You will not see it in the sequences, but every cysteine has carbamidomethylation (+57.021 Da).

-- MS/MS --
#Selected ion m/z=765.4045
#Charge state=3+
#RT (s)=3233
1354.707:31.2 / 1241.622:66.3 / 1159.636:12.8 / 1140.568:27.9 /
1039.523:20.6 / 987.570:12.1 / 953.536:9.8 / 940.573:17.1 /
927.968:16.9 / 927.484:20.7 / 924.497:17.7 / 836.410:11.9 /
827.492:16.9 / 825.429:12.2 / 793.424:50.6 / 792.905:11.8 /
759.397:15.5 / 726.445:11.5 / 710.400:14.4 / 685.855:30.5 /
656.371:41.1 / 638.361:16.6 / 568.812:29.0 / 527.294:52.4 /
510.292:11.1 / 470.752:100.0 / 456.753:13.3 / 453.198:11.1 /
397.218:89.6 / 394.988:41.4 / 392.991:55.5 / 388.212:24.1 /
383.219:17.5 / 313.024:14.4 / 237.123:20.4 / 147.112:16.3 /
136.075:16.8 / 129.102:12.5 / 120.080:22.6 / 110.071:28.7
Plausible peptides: {"RGELVTHFLTTDVDSLSYLK": "99%"}
Calculated monoisotopic mass: 2293.1954 Da
Mass error: -1.6 ppm
Bonds covered: 12 of 19
From protein: Transport and Golgi organization protein 2 homolog (TANGO2, Q6ICL3)
Residues: 88-107
Peak assignments:
147.11 y1
510.29 y4
710.40 y6
825.43 y7
924.50 y8
1039.52 y9
1140.57 y10
1241.62 y11
1354.71 y12
656.37 b6
793.42 b7
397.22 b7 2+
470.75 b8 2+
527.29 b9 2+
685.86 b12 2+
792.91 b14 2+
836.41 b15 2+
129.10 y1-H2O
638.36 b6-H2O
388.21 b7-H2O 2+
568.81 b10-H2O 2+
927.48 b17-H2O 2+
927.97 b17-NH3 2+
759.40 precursor-H2O 3+
110.07 immonium H
120.08 immonium F
136.08 immonium Y

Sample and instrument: Biological source: Homo sapiens. The experiment used HCD for fragmentation.